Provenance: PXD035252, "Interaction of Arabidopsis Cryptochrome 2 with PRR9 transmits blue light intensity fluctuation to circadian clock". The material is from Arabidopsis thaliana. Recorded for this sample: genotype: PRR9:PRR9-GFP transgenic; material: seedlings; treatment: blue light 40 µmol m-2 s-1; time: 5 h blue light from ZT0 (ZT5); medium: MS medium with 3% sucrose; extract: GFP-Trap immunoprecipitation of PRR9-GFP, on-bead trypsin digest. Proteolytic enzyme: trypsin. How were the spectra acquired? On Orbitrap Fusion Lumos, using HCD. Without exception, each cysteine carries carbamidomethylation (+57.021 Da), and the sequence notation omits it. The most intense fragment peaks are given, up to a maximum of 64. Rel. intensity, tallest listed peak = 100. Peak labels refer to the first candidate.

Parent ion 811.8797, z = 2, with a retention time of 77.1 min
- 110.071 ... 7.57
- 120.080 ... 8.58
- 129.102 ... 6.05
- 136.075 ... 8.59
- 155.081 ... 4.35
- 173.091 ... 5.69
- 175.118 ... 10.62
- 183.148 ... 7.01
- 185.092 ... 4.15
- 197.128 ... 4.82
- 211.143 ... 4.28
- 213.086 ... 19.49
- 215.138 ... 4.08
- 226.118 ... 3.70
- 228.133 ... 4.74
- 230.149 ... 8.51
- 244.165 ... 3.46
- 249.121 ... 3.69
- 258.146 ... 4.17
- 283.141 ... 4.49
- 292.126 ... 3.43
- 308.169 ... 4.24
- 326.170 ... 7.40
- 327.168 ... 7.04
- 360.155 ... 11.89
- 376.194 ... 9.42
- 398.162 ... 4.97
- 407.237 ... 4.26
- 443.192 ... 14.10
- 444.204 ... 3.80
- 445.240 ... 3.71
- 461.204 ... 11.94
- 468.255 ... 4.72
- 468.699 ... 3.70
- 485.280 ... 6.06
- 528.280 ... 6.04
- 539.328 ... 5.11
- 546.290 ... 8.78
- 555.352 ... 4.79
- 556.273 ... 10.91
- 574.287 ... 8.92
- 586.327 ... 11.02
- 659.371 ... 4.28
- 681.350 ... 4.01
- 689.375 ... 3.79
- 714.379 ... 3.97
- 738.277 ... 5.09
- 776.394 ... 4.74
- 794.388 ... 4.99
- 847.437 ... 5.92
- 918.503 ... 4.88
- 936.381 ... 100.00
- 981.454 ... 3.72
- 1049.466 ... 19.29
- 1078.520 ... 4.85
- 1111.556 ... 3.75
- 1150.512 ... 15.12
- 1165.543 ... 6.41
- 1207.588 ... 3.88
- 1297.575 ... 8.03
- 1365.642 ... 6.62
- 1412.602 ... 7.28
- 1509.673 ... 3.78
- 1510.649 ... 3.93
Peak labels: 175.118 [y1 +R] | 376.194 [y3 +SN] | 738.277 [y6 +SCD] | 936.381 [y8 +PT] | 468.699 [y8^2] | 1049.466 [y9 +L] | 1150.512 [y10 +T] | 1297.575 [y11 +F] | 1412.602 [y12 +D] | 1509.673 [y13 +P] | 211.143 [b2 +IP] | 326.170 [b3 +D] | 574.287 [b5 +FT] | 556.273 [b5-18] | 183.148 [a2] | 546.290 [a5] | 185.092 [internal PD-28] | 197.128 [internal TL-18] | 213.086 [internal PD] | 215.138 [internal TL] | 249.121 [internal FT] | 360.155 [internal PDF] | 461.204 [internal PDFT] | 120.080 [imm(F)]
Peptide call: IPDFTLPTSCDSNR
Confidence: 99%
Molecular formula: C68H107N19O25S; Calculated mass: 1621.7406 Da; Explained intensity: 58%; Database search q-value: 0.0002; Neutral mass: 1621.745 Da; Residues the ladder does not order: P7-T8, S9-D11, S12-N13